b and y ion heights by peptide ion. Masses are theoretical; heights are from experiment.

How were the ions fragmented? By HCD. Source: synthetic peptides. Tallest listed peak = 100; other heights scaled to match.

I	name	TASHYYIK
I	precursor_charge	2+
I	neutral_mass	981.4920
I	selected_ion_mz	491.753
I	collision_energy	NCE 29
147.11;100 = y1+,
173.09;54 = b2+,
260.20;34 = y2+,
362.19;18 = y5++,
397.18;13 = b4+,
405.71;78 = y6++,
423.26;18 = y3+,
441.23;34 = y7++,
560.25;33 = b5+,
586.32;35 = y4+,
723.31;45 = b6+,
810.41;67 = y6+,
836.39;20 = b7+,
881.45;11 = y7+

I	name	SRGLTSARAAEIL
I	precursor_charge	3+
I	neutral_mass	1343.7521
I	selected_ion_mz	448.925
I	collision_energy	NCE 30
132.10;16 = y1+,
244.14;1 = b2+,
245.19;1 = y2+,
258.15;1 = b5++,
301.16;1 = b3+,
414.25;1 = b4+,
415.24;1 = b8++,
415.74;1 = y8++,
450.75;1 = b9++,
486.27;4 = b10++,
515.29;1 = b5+,
550.79;100 = b11++,
607.34;21 = b12++,
1100.58;1 = b11+

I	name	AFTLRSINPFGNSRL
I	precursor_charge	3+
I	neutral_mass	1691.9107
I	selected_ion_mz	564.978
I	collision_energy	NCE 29
132.10;4 = y1+,
219.11;17 = b2+,
320.16;5 = b3+,
338.69;1 = b6++,
347.19;1 = y6++,
375.24;3 = y3+,
395.71;67 = y7++,
452.26;7 = b8++,
452.74;4 = y8++,
489.28;8 = y4+,
500.78;6 = b9++,
546.30;99 = y5+,
574.32;1 = b10++,
589.35;2 = b5+,
630.84;9 = y11++,
676.38;7 = b6+,
687.39;18 = y12++,
693.37;33 = y6+,
703.36;1 = b13++,
737.91;100 = y13++,
781.42;1 = b14++,
789.46;17 = b7+,
790.42;52 = y7+,
811.44;6 = y14++,
903.50;57 = b8+

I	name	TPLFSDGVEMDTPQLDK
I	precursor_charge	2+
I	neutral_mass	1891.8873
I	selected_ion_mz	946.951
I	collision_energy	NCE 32
147.11;19 = y1+,
199.11;52 = b2+,
312.19;70 = b3+,
375.22;33 = y3+,
459.26;21 = b4+,
588.28;18 = y10++,
600.34;100 = y5+,
701.38;49 = y6+,
817.41;16 = b8+,
1076.49;41 = y9+,
1077.49;18 = b10+,
1192.52;20 = b11+,
1232.58;39 = y11+,
1347.61;39 = y12+,
1434.64;41 = y13+,
1581.71;23 = y14+

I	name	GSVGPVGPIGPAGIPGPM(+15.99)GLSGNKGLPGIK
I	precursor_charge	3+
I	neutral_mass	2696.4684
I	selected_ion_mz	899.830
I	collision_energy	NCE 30
147.11;3 = y1+,
159.11;1 = y3++,
244.13;1 = b3+,
260.20;1 = y2+,
301.15;6 = b4+,
317.22;1 = y3+,
398.20;1 = b5+,
414.27;32 = y4+,
485.79;1 = y10++,
497.27;6 = b6+,
554.29;7 = b7+,
570.84;2 = y12++,
584.38;6 = y6+,
651.35;2 = b8+,
692.88;8 = y14++,
712.47;1 = y7+,
721.40;3 = y15++,
764.43;7 = b9+,
769.92;100 = y16++,
821.45;4 = b10+,
826.46;2 = y17++,
854.97;4 = y18++,
883.54;4 = y9+,
939.02;16 = y20++,
967.53;27 = y21++,
970.57;8 = y10+,
989.54;2 = b12+,
1024.07;1 = y22++,
1046.56;5 = b13+,
1072.60;24 = y23++,
1101.11;21 = y24++,
1140.67;4 = y12+,
1150.64;2 = y25++,
1159.65;14 = b14+,
1199.17;4 = y26++,
1227.68;2 = y27++,
1313.72;2 = b16+,
1384.76;2 = y14+,
1441.78;2 = y15+,
1538.84;19 = y16+

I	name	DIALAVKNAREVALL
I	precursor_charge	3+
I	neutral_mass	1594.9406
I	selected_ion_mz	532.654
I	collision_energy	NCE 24
132.10;74 = y1+,
229.12;25 = b2+,
245.19;15 = y2+,
300.16;25 = b3+,
316.22;1 = y3+,
356.22;1 = b7++,
413.24;11 = b4+,
413.25;11 = b8++,
484.28;13 = b5+,
507.31;1 = y9++,
526.81;7 = b10++,
556.84;2 = y10++,
583.34;12 = b6+,
591.34;2 = b11++,
592.36;10 = y11++,
640.87;8 = b12++,
648.90;14 = y12++,
676.39;93 = b13++,
684.42;82 = y13++,
700.44;1 = y6+,
711.44;1 = b7+,
732.93;100 = b14++,
825.48;1 = b8+,
885.52;1 = y8+,
1013.61;1 = y9+,
1052.62;8 = b10+,
1351.77;1 = b13+

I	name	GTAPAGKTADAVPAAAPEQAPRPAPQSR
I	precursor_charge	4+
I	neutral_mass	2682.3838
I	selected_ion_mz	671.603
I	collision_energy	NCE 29
159.08;1 = b2+,
175.12;1 = y1+,
230.11;1 = b3+,
262.15;1 = y2+,
327.17;1 = b4+,
342.69;1 = b8++,
378.21;1 = b9++,
398.20;1 = b5+,
435.72;3 = b10++,
445.24;3 = y12+++,
454.76;1 = y8++,
468.92;1 = y13+++,
471.24;9 = b11++,
487.26;1 = y4+,
490.28;1 = y9++,
520.77;2 = b12++,
548.63;87 = y16+++,
554.30;5 = y10++,
569.30;1 = b13++,
581.65;1 = y17+++,
583.32;1 = b7+,
604.82;1 = b14++,
605.33;1 = y18+++,
618.83;1 = y11++,
640.34;1 = b15++,
655.35;1 = y6+,
667.35;46 = y20+++,
667.35;46 = y12++,
684.37;1 = b8+,
702.87;14 = y13++,
738.39;31 = y14++,
755.40;1 = b9+,
765.40;1 = b25+++,
773.91;18 = y15++,
786.42;1 = y24+++,
818.77;2 = y25+++,
822.43;100 = y16++,
842.45;1 = y26+++,
870.43;2 = b10+,
871.97;1 = y17++,
907.49;1 = y18++,
941.47;15 = b11+,
979.54;1 = y9+,
1000.52;1 = y20++,
1040.54;15 = b12+

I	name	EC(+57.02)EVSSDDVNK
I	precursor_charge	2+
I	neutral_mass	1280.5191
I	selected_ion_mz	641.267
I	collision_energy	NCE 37
147.11;13 = y1+,
261.16;85 = y2+,
290.08;44 = b2+,
360.22;28 = y3+,
419.12;17 = b3+,
475.25;26 = y4+,
518.19;2 = b4+,
590.28;13 = y5+,
677.31;32 = y6+,
764.34;100 = y7+,
863.41;31 = y8+,
992.45;18 = y9+,
1152.48;1 = y10+